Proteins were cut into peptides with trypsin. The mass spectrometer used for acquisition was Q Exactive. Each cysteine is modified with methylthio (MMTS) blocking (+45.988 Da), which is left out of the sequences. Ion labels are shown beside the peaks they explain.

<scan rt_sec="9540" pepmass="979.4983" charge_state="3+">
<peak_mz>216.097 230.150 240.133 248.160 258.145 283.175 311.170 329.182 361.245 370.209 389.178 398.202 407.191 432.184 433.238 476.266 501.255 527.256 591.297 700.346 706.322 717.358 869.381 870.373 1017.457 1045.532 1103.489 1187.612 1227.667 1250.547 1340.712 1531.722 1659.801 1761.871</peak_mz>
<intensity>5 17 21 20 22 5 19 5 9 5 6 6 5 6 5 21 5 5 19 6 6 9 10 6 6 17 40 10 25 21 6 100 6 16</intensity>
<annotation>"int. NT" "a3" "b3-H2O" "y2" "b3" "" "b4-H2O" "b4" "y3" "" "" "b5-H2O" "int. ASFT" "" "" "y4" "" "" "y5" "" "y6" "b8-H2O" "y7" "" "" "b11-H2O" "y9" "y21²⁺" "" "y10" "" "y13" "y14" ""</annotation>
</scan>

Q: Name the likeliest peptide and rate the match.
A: LGSASFTAINTLTKPALFSFYDDDITK - very strong

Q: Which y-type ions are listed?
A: y2, y3, y4, y5, y6, y7, y9, y10, y13, y14 and y21.

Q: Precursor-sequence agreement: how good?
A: The calculated m/z is 979.5024, so the error is -4.2 ppm.

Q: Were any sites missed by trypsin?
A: No site was missed.